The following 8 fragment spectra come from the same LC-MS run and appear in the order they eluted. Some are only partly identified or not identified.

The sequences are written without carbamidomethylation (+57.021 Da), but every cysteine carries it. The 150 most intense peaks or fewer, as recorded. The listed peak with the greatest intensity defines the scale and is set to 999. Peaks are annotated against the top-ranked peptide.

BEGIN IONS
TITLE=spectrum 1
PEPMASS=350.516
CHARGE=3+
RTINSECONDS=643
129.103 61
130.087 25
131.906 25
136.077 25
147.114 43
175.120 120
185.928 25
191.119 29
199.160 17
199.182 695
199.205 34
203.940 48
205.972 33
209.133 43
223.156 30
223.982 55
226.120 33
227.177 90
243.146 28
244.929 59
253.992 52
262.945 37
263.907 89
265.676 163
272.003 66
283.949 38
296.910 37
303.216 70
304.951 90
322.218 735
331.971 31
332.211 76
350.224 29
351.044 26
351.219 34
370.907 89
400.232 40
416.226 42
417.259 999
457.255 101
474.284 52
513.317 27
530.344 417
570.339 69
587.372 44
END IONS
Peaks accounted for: none made
Potential peptides: unassigned
Neutral mass: 1048.526 Da

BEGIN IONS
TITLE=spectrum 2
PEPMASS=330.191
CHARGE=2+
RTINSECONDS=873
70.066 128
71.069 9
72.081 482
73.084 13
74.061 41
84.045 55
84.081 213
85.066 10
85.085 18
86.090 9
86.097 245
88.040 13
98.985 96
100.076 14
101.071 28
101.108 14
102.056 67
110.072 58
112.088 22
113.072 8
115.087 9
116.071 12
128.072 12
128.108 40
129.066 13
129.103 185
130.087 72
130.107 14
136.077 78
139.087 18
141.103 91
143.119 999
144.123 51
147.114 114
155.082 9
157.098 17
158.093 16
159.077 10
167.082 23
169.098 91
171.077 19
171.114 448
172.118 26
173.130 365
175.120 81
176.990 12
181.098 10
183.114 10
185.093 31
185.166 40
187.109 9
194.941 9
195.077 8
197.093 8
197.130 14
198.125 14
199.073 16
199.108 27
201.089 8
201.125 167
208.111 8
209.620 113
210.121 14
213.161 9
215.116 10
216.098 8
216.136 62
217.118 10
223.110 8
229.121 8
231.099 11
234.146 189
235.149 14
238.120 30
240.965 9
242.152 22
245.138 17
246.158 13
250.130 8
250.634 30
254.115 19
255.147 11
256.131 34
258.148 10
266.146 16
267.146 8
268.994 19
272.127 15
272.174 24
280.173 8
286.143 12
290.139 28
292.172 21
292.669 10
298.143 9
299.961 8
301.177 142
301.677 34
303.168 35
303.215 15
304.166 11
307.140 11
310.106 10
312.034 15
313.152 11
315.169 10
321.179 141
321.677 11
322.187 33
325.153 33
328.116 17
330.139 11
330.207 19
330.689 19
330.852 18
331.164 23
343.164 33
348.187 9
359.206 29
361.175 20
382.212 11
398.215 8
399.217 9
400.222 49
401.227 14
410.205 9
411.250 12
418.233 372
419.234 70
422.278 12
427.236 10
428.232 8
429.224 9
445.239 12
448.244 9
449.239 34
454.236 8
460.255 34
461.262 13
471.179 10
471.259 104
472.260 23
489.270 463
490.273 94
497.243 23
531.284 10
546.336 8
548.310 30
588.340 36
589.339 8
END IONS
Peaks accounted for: 147.114 = y1, 234.146 = y2, 321.179 = y3, 418.233 = y4, 209.620 = y4++, 489.270 = y5, 245.138 = y5++, 588.340 = y6, 171.114 = b2, 242.152 = b3, 129.103 = y1-H2O, 130.087 = y1-NH3, 216.136 = y2-H2O, 217.118 = y2-NH3, 303.168 = y3-H2O, 400.222 = y4-H2O, 471.259 = y5-H2O, 143.119 = a2, 141.103 = int. AP-CO, 157.098 = int. PS-CO, 167.082 = int. PS-H2O, 169.098 = int. AP, 185.093 = int. PS, 238.120 = int. APS-H2O, 254.115 = int. PSS-H2O, 256.131 = int. APS, 272.127 = int. PSS, 343.164 = int. APSS, 70.066 = immonium P, 72.081 = immonium V, 84.081 = immonium K-NH3, 101.108 = immonium K, 71.069 = immonium P isotope, 73.084 = immonium V isotope, 85.085 = immonium K-NH3 isotope, 130.107 = y1-H2O isotope, 144.123 = a2 isotope, 172.118 = b2 isotope, 210.121 = y4++ isotope, 235.149 = y2 isotope, 401.227 = y4-H2O isotope, 419.234 = y4 isotope, 472.260 = y5-H2O isotope, 490.273 = y5 isotope, 589.339 = y6 isotope
Potential peptides: {"AVAPSSK": "probable, 95%"}
Elemental formula: C28H50N8O10; Intensity explained: 64%; Neutral mass: 658.367 Da

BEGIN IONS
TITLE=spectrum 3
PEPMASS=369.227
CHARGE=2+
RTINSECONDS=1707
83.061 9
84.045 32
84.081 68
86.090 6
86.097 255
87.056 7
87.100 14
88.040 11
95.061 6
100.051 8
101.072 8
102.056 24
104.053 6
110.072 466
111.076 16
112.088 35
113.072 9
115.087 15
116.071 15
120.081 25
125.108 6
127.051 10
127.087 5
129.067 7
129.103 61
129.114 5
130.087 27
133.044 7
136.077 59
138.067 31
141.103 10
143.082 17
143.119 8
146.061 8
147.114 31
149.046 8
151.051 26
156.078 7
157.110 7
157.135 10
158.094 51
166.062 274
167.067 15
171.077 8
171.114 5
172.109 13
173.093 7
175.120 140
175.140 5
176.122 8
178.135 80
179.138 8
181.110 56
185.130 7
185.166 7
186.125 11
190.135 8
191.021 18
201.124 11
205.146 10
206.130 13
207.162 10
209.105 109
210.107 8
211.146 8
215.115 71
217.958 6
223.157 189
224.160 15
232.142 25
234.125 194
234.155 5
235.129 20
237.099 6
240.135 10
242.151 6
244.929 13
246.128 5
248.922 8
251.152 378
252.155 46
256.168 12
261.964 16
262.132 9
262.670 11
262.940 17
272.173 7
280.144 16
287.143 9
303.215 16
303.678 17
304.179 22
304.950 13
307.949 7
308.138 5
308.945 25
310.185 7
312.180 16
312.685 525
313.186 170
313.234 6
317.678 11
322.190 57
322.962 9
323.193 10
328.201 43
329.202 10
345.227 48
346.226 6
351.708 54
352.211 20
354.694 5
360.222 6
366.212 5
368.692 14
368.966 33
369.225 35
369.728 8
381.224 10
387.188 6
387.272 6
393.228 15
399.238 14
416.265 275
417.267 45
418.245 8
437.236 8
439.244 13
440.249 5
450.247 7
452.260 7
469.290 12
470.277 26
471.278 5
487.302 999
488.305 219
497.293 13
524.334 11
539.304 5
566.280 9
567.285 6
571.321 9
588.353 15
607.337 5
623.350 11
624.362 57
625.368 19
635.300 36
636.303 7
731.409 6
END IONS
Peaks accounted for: 175.120 = y1, 232.142 = y2, 345.227 = y3, 416.265 = y4, 487.302 = y5, 624.362 = y6, 312.685 = y6++, 251.152 = b2, 322.190 = b3, 393.228 = b4, 157.110 = y1-H2O, 158.094 = y1-NH3, 215.115 = y2-NH3, 328.201 = y3-NH3, 399.238 = y4-NH3, 470.277 = y5-NH3, 607.337 = y6-NH3, 304.179 = b3-H2O, 223.157 = a2, 360.222 = parent-H2O++, 369.225 = parent++, 115.087 = int. AA-CO, 143.082 = int. AA, 143.119 = int. LG-CO, 157.135 = int. AL-CO, 171.114 = int. LG, 181.110 = int. HA-CO, 185.130 = int. AL, 209.105 = int. HA, 242.151 = int. ALG, 256.168 = int. AAL, 280.144 = int. HAA, 86.097 = immonium L/I, 110.072 = immonium H, 112.088 = immonium R-NH3, 129.114 = immonium R, 87.100 = immonium L/I isotope, 111.076 = immonium H isotope, 176.122 = y1 isotope, 210.107 = int. HA isotope, 224.160 = a2 isotope, 252.155 = b2 isotope, 313.186 = y6++ isotope, 323.193 = b3 isotope, 329.202 = y3-NH3 isotope, 369.728 = parent++ isotope, 417.267 = y4 isotope, 471.278 = y5-NH3 isotope, 488.305 = y5 isotope, 625.368 = y6 isotope
Potential peptides: {"LHAALGR": "probable, 95%"}
Elemental formula: C32H56N12O8; Intensity explained: 71%; Neutral mass: 736.439 Da

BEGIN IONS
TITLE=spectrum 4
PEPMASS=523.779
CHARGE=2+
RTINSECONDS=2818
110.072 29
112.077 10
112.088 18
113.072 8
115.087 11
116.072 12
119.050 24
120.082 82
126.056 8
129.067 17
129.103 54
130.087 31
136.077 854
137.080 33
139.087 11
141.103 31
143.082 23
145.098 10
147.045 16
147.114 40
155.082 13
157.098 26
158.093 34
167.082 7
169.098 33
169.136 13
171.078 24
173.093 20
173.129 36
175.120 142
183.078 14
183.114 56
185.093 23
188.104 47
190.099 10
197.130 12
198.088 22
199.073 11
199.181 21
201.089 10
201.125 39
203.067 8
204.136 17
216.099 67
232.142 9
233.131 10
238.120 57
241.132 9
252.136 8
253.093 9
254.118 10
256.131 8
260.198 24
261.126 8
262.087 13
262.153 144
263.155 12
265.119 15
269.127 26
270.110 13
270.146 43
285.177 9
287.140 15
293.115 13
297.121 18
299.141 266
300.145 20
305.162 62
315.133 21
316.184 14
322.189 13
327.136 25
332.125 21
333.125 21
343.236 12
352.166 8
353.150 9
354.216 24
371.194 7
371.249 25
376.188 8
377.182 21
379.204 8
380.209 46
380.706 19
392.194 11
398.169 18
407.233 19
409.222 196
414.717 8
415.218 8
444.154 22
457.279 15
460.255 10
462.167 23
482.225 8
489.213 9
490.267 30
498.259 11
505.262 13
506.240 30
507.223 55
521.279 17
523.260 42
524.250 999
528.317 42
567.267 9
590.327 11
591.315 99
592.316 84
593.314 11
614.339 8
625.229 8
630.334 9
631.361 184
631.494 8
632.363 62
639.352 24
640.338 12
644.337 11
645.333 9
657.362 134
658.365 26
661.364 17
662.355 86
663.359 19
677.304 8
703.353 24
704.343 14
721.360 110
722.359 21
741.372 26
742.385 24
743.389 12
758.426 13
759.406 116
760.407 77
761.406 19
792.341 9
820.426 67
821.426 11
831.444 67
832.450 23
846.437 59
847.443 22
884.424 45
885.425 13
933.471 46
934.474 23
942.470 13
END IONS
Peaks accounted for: none made
Potential peptides: unassigned
Neutral mass: 1045.543 Da
Part of the spectrum fits: YYEANM(+15.99)IK, 2+, precursor 524.25. Ions: 147.114 = y1, 260.198 = y2, 327.136 = b2, 407.233 = y3, 521.279 = y4, 592.316 = y5, 721.360 = y6, 884.424 = y7

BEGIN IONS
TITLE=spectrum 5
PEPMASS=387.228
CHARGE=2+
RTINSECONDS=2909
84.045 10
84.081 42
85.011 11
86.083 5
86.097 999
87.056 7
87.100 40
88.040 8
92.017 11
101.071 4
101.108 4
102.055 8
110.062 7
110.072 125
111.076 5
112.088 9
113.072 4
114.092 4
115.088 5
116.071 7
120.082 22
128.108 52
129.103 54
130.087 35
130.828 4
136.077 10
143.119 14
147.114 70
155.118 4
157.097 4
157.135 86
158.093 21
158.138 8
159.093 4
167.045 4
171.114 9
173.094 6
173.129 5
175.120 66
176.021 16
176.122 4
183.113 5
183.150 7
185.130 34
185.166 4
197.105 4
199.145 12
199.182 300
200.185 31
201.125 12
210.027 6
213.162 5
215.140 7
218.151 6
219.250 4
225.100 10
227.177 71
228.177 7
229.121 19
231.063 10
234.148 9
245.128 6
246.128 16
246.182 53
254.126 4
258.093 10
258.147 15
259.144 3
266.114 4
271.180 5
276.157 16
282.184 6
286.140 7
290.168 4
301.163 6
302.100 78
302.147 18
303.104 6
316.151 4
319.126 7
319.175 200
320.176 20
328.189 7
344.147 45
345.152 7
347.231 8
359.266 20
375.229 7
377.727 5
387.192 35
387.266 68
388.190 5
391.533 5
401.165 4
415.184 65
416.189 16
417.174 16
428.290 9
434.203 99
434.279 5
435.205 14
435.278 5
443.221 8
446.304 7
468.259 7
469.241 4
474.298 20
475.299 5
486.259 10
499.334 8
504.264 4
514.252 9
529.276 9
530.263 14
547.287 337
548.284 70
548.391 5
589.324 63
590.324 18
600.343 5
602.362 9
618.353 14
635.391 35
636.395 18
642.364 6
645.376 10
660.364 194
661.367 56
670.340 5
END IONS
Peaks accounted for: 147.114 = y1, 246.182 = y2, 359.266 = y3, 474.298 = y4, 589.324 = y5, 660.364 = y6, 185.130 = b2, 415.184 = b4, 129.103 = y1-H2O, 130.087 = y1-NH3, 157.135 = a2, 387.192 = a4, 185.166 = int. LV-CO, 201.125 = int. DL-CO, 213.162 = int. LV, 229.121 = int. DL, 231.063 = int. DD, 302.100 = int. ADD, 328.189 = int. DLV, 344.147 = int. DDL, 443.221 = int. DDLV, 84.081 = immonium K-NH3, 86.097 = immonium L/I, 88.040 = immonium D, 101.108 = immonium K, 87.100 = immonium L/I isotope, 158.138 = a2 isotope, 303.104 = int. ADD isotope, 345.152 = int. DDL isotope, 416.189 = b4 isotope, 475.299 = y4 isotope, 590.324 = y5 isotope, 661.367 = y6 isotope
Potential peptides: {"LADDLVK": "probable, 95%"}
Elemental formula: C34H60N8O12; Intensity explained: 50%; Neutral mass: 772.441 Da

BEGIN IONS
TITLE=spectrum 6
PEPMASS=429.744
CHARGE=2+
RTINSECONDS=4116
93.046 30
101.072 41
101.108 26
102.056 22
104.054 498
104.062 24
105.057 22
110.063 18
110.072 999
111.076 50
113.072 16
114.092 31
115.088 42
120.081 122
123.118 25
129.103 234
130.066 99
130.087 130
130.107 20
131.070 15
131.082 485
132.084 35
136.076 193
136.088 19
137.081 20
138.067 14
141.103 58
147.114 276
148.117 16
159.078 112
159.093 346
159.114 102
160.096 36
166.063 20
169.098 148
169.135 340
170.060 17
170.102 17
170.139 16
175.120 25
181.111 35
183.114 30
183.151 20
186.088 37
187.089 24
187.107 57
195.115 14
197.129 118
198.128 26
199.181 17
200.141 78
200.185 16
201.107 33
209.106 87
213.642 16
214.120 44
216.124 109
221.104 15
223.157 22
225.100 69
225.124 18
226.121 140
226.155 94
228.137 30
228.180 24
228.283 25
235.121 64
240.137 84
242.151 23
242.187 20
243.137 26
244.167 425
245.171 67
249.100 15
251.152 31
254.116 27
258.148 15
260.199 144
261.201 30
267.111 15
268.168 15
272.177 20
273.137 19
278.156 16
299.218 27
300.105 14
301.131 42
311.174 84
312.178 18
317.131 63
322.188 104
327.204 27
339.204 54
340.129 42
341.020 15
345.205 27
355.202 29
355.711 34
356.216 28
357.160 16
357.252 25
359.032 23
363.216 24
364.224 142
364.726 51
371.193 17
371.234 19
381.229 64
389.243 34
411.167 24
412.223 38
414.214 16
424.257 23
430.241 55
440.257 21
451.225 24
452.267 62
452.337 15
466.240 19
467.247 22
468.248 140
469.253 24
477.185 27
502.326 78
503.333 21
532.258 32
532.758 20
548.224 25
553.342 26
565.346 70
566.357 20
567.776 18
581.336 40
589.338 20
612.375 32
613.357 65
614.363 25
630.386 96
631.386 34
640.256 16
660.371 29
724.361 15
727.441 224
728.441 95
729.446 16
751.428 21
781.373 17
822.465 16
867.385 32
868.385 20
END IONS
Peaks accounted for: 147.114 = y1, 260.199 = y2, 389.243 = y3, 502.326 = y4, 630.386 = y5, 727.441 = y6, 364.224 = y6++, 357.160 = b3, 129.103 = y1-H2O, 130.087 = y1-NH3, 242.187 = y2-H2O, 371.234 = y3-H2O, 612.375 = y5-H2O, 613.357 = y5-NH3, 355.711 = y6-NH3++, 201.107 = a2, 339.204 = int. PQL, 371.193 = int. QLE, 468.248 = int. PQLE, 581.336 = int. PQLEL, 101.072 = immonium Q, 101.108 = immonium K, 102.056 = immonium E, 104.054 = immonium M, 105.057 = immonium M isotope, 130.107 = y1-H2O isotope, 148.117 = y1 isotope, 261.201 = y2 isotope, 356.216 = y6-NH3++ isotope, 364.726 = y6++ isotope, 469.253 = int. PQLE isotope, 503.333 = y4 isotope, 614.363 = y5-NH3 isotope, 631.386 = y5 isotope, 728.441 = y6 isotope, 729.446 = y6 2nd isotope
Potential peptides: {"MPQLELK": "secure, 98%"}
Elemental formula: C38H67N9O11S; Intensity explained: 29%; Neutral mass: 857.473 Da
Apparently also in the isolation window: VSAPVNLYHSHDAWLAHPK, 5+, precursor 429.23. Ions: 187.107 = b2, 244.167 = y2, 258.148 = b3, 355.202 = b4, 381.229 = y3, 452.267 = y4, 565.346 = y5, 751.428 = y6, 822.465 = y7

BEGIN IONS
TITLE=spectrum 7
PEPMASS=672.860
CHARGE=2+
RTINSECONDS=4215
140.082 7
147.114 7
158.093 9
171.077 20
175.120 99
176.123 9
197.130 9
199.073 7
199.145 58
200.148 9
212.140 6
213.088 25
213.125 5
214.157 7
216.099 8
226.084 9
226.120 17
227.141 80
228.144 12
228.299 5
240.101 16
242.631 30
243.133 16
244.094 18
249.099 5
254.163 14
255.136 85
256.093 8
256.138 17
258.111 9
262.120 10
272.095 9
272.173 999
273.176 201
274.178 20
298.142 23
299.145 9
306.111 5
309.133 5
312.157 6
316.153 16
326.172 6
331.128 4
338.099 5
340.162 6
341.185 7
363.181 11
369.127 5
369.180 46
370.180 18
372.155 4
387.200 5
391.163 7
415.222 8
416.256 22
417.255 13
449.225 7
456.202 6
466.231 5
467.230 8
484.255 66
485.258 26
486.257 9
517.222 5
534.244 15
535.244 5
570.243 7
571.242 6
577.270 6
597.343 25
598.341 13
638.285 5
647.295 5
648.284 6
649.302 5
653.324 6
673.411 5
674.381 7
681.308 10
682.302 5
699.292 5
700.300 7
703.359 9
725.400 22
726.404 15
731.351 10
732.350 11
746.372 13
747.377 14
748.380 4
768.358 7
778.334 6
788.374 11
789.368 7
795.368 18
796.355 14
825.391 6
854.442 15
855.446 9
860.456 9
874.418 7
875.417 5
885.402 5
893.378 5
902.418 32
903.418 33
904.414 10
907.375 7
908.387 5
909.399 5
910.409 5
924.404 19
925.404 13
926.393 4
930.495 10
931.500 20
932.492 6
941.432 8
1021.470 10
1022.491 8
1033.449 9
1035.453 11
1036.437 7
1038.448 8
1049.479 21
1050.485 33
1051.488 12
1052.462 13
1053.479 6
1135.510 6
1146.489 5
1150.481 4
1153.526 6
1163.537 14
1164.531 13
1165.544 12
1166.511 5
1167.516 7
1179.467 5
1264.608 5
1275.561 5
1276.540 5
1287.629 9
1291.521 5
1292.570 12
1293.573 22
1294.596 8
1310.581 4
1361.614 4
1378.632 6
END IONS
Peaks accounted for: none made
Potential peptides: unassigned
Neutral mass: 1343.705 Da
Part of the spectrum fits: DSLVAISQDPATK, 2+, precursor 672.86. Ions: 147.114 = y1, 316.153 = b3, 415.222 = b4, 486.257 = b5, 746.372 = y7, 930.495 = y9

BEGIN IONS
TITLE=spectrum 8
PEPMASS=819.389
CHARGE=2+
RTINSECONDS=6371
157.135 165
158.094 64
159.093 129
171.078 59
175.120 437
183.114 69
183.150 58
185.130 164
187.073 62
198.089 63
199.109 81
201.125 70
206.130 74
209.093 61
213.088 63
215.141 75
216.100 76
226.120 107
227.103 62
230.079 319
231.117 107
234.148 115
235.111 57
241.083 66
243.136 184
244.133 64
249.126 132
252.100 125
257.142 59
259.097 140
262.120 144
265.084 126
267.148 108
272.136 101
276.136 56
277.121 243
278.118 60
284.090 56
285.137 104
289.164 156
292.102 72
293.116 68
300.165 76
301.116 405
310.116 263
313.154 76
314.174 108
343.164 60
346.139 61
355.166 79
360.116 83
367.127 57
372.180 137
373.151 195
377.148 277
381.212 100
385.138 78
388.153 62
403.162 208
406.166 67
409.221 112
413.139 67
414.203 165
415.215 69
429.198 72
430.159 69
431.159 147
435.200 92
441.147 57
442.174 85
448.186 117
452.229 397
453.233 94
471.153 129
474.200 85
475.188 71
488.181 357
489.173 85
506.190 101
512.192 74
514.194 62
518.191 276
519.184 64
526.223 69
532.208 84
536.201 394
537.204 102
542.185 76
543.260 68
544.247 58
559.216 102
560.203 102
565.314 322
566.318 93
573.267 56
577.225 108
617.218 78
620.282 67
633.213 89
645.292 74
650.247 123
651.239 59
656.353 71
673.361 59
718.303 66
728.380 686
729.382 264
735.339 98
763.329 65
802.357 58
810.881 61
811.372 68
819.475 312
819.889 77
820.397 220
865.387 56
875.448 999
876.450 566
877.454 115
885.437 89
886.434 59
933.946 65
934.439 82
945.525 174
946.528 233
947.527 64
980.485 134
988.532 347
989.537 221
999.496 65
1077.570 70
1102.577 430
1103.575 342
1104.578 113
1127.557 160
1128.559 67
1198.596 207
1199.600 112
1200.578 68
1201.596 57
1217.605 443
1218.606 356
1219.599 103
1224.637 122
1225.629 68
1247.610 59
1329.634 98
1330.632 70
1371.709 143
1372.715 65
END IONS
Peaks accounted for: none made
Potential peptides: no peptide assigned
Neutral mass: 1636.763 Da

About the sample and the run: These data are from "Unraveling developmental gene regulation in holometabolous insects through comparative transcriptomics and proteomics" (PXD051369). Organism(s): Bombyx mori. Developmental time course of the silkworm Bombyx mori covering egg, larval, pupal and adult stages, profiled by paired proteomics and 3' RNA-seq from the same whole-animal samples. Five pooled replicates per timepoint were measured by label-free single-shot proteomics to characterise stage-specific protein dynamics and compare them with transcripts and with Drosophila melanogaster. Sample conditions: material: whole animal; time: egg, freshly laid (white); stage: egg. For digestion, trypsin was used. Instrument: Orbitrap Exploris 480; fragmentation: HCD.